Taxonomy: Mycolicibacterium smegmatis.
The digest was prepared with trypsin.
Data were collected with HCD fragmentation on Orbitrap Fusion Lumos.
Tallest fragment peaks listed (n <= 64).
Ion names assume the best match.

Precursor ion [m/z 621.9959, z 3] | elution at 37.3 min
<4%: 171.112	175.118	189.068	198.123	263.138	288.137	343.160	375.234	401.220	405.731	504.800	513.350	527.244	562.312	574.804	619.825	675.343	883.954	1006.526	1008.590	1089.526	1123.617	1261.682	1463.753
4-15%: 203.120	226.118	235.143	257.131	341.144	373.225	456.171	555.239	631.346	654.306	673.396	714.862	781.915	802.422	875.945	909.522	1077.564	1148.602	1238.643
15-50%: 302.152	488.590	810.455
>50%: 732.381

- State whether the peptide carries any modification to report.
  Negative.

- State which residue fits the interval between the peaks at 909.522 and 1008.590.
  The match is valine (V): gap 99.068, residue mass 99.068.

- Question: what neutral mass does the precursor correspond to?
  1862.966 Da, where the mass equals 3 times (m/z − 1.00728).

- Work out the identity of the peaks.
  175.118 [y_1], 375.234 [y_3], 673.396 [y_6], 810.455 [y_7], 405.731 [y_7²⁺], 909.522 [y_8], 1008.590 [y_9], 504.800 [y_9²⁺], 1123.617 [y_10], 562.312 [y_10²⁺], 1238.643 [y_11], 619.825 [y_11²⁺], 1463.753 [y_13], 732.381 [y_13²⁺], 781.915 [y_14²⁺], 875.945 [y_16²⁺], 171.112 [b_2], 302.152 [b_3], 401.220 [b_4], 675.343 [y_12-NH3²⁺], 373.225 [a_4], 189.068 [internal GM], 198.123 [internal PQ-CO], 226.118 [internal PQ], 288.137 [internal GMV], 341.144 [internal PQD], 456.171 [internal PQDD], 555.239 [internal PQDDV], 654.306 [internal PQDDVV]

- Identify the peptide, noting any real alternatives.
  IGMVPQDDVVHGQLTVR 99%
Further peaks fit a co-eluting peptide: VYGDAVIAADGAYSPIKR, 3+, precursor 622.66. Ions: 263.138 [b_2], 513.350 [y_4], 1006.526 [y_9], 1077.564 [y_10], 1148.602 [y_11], 1261.682 [y_12]